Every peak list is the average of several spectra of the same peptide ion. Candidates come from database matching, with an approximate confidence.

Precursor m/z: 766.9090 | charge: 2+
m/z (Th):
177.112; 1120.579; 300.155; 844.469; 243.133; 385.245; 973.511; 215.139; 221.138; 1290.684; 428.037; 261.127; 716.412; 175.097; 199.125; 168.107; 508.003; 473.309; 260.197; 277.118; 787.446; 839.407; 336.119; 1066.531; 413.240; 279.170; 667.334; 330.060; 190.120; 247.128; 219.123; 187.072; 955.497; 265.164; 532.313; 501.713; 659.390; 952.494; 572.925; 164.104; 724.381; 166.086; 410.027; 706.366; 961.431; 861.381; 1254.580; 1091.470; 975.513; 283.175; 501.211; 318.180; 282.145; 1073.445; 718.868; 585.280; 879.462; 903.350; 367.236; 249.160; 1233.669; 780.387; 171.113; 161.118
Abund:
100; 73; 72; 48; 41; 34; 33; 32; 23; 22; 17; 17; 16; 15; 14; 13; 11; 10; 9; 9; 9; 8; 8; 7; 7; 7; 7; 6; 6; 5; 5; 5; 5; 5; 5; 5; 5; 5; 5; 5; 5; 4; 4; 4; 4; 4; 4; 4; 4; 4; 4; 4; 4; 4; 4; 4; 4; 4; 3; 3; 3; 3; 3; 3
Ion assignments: 260.197 (y2 +IK), 473.309 (y4 +NV), 659.390 (y5 +W), 716.412 (y6 +G), 787.446 (y7 +A), 844.469 (y8 +G), 973.511 (y9 +E), 1120.579 (y10 +F), 1233.669 (y11 +I), 1290.684 (y12 +G), 243.133 (b2 +LE), 300.155 (b3 +G), 413.240 (b4 +I), 955.497 (y9-H2O), 282.145 (b3-H2O), 215.139 (a2), 385.245 (a4), 171.113 (int(GI)), 187.072 (int(EG)), 277.118 (int(FE)), 318.180 (int(GIF))
Putative IDs: {"LEGIFEGAGWNVIK": "near certain, 99%"}
Protein match: Pyruvate dehydrogenase E1 component (aceE, P0AFG8)
Residues: 279-292
Protein's organism: Escherichia coli

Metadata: Species sampled: Escherichia coli. Fragmentation | HCD.